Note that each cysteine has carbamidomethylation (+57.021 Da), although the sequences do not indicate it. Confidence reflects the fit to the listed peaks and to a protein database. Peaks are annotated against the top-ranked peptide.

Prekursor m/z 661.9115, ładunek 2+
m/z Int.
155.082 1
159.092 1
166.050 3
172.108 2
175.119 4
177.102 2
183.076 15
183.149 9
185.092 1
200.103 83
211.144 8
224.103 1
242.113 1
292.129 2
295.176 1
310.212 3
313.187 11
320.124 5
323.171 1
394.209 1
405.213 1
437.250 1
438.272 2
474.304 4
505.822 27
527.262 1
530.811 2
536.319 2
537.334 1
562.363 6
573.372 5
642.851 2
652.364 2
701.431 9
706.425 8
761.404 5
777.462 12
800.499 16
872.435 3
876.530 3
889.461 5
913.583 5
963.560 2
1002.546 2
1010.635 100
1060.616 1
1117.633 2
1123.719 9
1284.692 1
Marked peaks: 175.119 (y1 +R), 474.304 (y4 +SVL), 573.372 (y5 +V), 701.431 (y6 +Q), 800.499 (y7 +V), 913.583 (y8 +I), 1010.635 (y9 +P), 505.822 (y9²⁺), 1123.719 (y10 +I), 562.363 (y10²⁺), 200.103 (b2 +AQ), 313.187 (b3 +I), 183.076 (b2-NH3), 295.176 (b3-H2O), 172.108 (a2), 183.149 (int(IP-CO)), 211.144 (int(IP)), 310.212 (int(PIV)), 438.272 (int(PIVQ))
Match: AQIPIVQVSVLR
Match confidence: 0.99
Share of listed intensity explained: 81%
Cleavages seen: 8 of 11
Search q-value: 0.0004
Neutral mass: 1321.808 Da
Likely co-fragmented peptide: GFGPSVAGIVVYR (2+, m/z 661.37): 437.250 (y3), 536.319 (y4), 706.425 (y6), 777.462 (y7), 876.530 (y8), 963.560 (y9), 1060.616 (y10), 1117.633 (y11)

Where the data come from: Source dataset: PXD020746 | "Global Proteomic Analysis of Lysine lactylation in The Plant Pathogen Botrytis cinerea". Mycelia grown in YEPD, lysed in urea buffer, TCA/acetone precipitated, trypsin digested, high-pH reverse-phase fractionated, anti-lactyllysine immunoaffinity enriched; nanoLC C18 reversed-phase, Q Exactive Orbitrap data-dependent MS/MS. Conditions of this sample: organism: Botrytis cinerea; strain: B05.10; material: mycelium; genotype: wild type; medium: YEPD; extract: anti-lactyllysine enriched tryptic peptides. The enzyme used for digestion was trypsin. Fragmentation by HCD; spectra measured on Q Exactive HF.